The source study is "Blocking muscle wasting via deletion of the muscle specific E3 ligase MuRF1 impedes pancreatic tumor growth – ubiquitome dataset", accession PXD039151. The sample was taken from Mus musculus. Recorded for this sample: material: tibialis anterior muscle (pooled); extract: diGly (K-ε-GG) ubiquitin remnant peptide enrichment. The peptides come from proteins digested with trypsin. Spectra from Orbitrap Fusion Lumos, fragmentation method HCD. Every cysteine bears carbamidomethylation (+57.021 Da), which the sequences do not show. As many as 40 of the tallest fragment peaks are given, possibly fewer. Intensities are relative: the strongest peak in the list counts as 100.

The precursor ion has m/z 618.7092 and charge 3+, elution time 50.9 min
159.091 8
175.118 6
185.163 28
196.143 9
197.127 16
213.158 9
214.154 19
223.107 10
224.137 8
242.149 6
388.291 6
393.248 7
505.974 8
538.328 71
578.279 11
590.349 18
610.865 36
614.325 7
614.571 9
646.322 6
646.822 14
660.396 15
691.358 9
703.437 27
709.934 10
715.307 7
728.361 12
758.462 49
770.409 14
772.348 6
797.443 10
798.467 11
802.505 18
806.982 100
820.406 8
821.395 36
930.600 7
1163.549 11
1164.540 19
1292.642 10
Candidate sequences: {"QLPPVVPVSK(+114.04)PGPLRR": "90%"}
Mods: a diglycine remnant of ubiquitin on K10
Formula: C84H144N26O21
Monoisotopic mass: 1853.0999 Da
Precursor mass error: +3.1 ppm
Intensity explained: 50%
Cleavages seen: 6 of 15
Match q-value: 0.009
Protein: Telethonin (Tcap, O70548)
Location: 139-154
Assignments: 806.982 y14++, 538.328 y14+++, 758.462 y13++, 610.865 y10++, 214.154 a2, 660.396 y11++, 798.467 y14-NH3++, 709.934 y12++, 505.974 y13+++, 224.137 b2-H2O, 393.248 int(PPVV), 242.149 b2, 175.118 y1